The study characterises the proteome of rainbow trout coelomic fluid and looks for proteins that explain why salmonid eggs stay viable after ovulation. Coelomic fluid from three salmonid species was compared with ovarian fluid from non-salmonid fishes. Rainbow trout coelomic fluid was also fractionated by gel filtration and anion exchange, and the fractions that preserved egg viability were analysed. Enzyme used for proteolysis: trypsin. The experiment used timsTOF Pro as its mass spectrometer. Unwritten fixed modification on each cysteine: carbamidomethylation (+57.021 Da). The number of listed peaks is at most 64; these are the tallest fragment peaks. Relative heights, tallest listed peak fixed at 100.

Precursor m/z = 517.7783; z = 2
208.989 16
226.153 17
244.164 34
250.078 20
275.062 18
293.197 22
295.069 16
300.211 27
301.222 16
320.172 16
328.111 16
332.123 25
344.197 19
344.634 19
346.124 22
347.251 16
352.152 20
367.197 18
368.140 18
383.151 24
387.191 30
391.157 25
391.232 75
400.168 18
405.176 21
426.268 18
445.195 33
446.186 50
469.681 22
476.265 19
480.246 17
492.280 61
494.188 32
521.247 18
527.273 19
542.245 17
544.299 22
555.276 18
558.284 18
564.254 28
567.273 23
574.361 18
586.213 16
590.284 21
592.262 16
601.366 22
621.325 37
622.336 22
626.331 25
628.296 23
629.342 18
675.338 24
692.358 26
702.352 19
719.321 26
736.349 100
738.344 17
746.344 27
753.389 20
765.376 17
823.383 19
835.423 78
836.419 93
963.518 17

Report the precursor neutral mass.
Applying (m/z − 1.00728) × 2 yields 1033.542 Da.

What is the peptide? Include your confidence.
AKVDETFPK
Assignment confidence: 0.99

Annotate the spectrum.
y6 at 736.35, y7 at 835.42, y3 at 391.23, y4 at 492.28, y5 at 621.33, y2 at 244.16, VDET internal at 445.20, b7-H2O++ at 387.19, y6-NH3 at 719.32, DET internal at 346.12, y8 at 963.52, y2-H2O at 226.15, DET-H2O internal at 328.11

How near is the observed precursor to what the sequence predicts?
m/z calculated: 517.7795. Resulting error: -2.3 ppm.

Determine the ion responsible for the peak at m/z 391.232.
The identity of the m/z 391.232 peak is y3: the last 3 residues (FPK), charge 1+.

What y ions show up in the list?
y2, y3, y4, y5, y6, y7 and y8.

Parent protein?
Apolipoprotein C Ib (APOC-Ib, A0A060YLA8, Oncorhynchus mykiss), residues 78 to 86; it is shared, with other genes numbering 2.